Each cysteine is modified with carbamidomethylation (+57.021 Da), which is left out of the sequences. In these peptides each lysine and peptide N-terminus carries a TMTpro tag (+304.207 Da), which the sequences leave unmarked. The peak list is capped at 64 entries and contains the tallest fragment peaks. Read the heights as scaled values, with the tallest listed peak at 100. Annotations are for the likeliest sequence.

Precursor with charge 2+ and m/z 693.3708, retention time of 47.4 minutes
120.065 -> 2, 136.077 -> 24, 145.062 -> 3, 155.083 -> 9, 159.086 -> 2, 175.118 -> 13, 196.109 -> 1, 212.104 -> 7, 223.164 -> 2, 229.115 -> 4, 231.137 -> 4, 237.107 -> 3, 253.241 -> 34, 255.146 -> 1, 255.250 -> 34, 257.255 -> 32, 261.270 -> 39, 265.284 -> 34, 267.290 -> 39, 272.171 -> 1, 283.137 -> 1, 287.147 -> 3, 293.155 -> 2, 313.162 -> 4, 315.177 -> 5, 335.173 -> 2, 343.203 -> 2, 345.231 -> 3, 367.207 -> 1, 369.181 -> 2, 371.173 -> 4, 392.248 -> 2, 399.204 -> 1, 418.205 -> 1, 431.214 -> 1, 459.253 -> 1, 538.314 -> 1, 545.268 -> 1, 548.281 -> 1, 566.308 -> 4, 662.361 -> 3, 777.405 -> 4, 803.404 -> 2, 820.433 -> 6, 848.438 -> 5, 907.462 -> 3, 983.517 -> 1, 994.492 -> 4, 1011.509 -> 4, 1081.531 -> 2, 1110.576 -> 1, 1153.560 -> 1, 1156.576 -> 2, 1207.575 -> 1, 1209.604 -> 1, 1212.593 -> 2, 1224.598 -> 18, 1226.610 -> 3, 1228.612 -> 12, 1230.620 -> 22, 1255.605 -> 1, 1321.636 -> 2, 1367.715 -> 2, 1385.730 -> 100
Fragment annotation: 175.118 (y1 +R), 820.433 (y8), 907.462 (y9 +S), 994.492 (y10 +S), 392.248 (b1 +S), 566.308 (b3 +SS), 777.405 (b6 +PGG), 848.438 (b7 +A), 1011.509 (b8 +Y), 1110.576 (b9 +V), 803.404 (y8-17), 538.314 (a3), 983.517 (a8), 1385.730 (precursor), 136.077 (imm. Y)
Peptide: SSSPGGAYVTR
Match probability: 90%
Calculated mass: 1384.7271 Da
Share of listed intensity explained: 32%
Bond coverage: 8 of 10
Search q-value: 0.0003
Termini: one end was not made by the enzyme
Stretches of unproven order: P4-G6

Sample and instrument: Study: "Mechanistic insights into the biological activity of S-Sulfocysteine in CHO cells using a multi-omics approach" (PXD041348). Sample species: Cricetulus griseus. The proteins had been digested by trypsin. Data acquired on timsTOF Pro.